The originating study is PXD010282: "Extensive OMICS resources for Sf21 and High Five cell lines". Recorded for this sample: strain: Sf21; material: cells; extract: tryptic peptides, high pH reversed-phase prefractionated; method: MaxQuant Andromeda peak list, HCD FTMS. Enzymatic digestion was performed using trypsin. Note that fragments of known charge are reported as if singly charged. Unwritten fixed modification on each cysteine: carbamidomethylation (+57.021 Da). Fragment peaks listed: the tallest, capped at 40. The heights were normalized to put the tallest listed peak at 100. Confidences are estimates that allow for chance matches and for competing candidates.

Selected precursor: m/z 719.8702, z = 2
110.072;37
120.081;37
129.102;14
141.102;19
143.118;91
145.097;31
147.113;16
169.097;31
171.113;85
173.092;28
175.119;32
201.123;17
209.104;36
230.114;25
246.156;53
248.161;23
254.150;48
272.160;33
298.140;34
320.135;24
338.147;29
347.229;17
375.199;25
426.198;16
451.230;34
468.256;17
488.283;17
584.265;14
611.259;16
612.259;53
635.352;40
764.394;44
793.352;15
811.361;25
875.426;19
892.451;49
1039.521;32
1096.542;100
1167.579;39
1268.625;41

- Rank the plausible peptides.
  AVTAGFQEFIEAR 99%

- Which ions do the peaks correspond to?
  y9 at 1096.54, a2 at 143.12, b2 at 171.11, y2 at 246.16, y7 at 892.45, b3-H2O at 254.15, y6 at 764.39, y11 at 1268.63, y5 at 635.35, y10 at 1167.58, imm F at 120.08, b3 at 272.16, y1 at 175.12, y8 at 1039.52, internal TA-CO at 145.10, internal TA at 173.09, y3 at 375.20, internal TAG at 230.11, y7-NH3 at 875.43, internal VT at 201.12, y4 at 488.28

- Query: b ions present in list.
  b2 and b3.

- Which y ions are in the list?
  y1, y2, y3, y4, y5, y6, y7, y8, y9, y10 and y11.

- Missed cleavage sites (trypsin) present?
  Missed sites: 0.

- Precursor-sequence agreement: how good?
  Calculated m/z: 719.8699; error: +0.4 ppm.